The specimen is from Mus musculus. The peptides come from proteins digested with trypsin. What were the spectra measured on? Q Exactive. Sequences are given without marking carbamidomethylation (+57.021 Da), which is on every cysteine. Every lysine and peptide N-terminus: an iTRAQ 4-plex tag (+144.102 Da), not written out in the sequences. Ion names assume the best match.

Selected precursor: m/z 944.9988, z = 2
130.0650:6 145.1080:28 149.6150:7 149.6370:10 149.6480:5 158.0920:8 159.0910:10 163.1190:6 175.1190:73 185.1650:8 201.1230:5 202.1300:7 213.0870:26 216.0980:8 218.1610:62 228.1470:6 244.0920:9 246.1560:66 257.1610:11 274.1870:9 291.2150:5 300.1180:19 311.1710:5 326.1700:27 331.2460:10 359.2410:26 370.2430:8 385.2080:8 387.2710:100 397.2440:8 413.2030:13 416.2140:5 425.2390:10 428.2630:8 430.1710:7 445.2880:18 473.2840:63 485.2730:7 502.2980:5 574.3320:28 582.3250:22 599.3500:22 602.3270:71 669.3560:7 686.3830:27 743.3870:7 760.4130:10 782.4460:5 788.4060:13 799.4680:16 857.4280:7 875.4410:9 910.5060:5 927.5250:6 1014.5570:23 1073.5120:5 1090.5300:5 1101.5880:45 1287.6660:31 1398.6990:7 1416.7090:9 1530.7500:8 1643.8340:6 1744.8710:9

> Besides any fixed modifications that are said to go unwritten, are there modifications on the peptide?
The answer is no.

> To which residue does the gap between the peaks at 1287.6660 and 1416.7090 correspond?
The two peaks differ by 129.0430; this matches glutamate (E), residue mass 129.0426.

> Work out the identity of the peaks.
175.1190 -> y1 +R, 274.1870 -> y2 +V, 387.2710 -> y3 +L, 502.2980 -> y4 +D, 599.3500 -> y5 +P, 686.3830 -> y6 +S, 799.4680 -> y7 +I, 927.5250 -> y8 +Q, 1014.5570 -> y9 +S, 1101.5880 -> y10 +S, 1287.6660 -> y11 +W, 1416.7090 -> y12 +E, 1530.7500 -> y13 +N, 1643.8340 -> y14 +L, 246.1560 -> b1 +T, 359.2410 -> b2 +L, 473.2840 -> b3 +N, 602.3270 -> b4 +E, 788.4060 -> b5 +W, 875.4410 -> b6 +S, 1090.5300 -> b8 +SQ, 158.0920 -> y1-NH3, 257.1610 -> y2-NH3, 370.2430 -> y3-NH3, 485.2730 -> y4-NH3, 582.3250 -> y5-NH3, 669.3560 -> y6-NH3, 782.4460 -> y7-NH3, 910.5060 -> y8-NH3, 1398.6990 -> y12-H2O, 857.4280 -> b6-H2O, 218.1610 -> a1, 331.2460 -> a2, 445.2880 -> a3, 574.3320 -> a4, 760.4130 -> a5, 201.1230 -> IS internal, 213.0870 -> PD internal, 216.0980 -> SQ internal, 244.0920 -> NE internal, 300.1180 -> SPD internal, 326.1700 -> PDL internal, 413.2030 -> ISPD internal, 416.2140 -> SSQI internal, 425.2390 -> PDLV internal, 430.1710 -> NEW internal, 159.0910 -> imm W, 145.1080 -> cleaved tag

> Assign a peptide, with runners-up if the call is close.
- TLNEWSSQISPDLVR (99%)

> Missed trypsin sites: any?
No, none.